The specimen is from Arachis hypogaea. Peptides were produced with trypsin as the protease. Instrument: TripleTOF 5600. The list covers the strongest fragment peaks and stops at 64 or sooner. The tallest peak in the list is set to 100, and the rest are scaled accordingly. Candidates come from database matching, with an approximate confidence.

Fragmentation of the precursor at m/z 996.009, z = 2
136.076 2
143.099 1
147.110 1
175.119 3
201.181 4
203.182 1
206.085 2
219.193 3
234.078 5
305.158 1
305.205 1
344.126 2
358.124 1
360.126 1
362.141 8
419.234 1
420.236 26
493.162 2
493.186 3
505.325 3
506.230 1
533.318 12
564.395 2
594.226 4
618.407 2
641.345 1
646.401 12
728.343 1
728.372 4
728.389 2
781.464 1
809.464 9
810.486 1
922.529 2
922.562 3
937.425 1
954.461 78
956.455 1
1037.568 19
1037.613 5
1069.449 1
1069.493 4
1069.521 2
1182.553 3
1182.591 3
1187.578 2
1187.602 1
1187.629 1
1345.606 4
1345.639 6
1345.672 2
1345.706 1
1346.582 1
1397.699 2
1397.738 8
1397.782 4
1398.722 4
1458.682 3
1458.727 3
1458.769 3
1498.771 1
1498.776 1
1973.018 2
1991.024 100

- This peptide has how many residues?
  It has 14 residues.

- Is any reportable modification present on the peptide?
  Yes, the peptide carries an iTRAQ 8-plex tag on the N-terminus.

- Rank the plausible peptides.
  (+304.21)-DLLYIDPESGYVFR (very high, 99%)

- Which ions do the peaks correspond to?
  {"175.119": "y1", "641.345": "y5", "728.372": "y6", "954.461": "y8", "1069.493": "y9", "1182.591": "y10", "1345.639": "y11", "1458.727": "y12", "420.236": "b1", "533.318": "b2", "646.401": "b3", "809.464": "b4", "922.562": "b5", "1037.568": "b6", "305.158": "y2-NH3", "937.425": "y8-NH3", "505.325": "a2", "618.407": "a3", "136.076": "imm. Y"}

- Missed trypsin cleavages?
  None.

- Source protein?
  MBD domain-containing protein (Ahy_A05g024608, A0A445D642), residues 210 to 223 (other genes whose proteins hold it: 1).

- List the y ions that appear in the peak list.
  y1, y5, y6, y8, y9, y10, y11 and y12.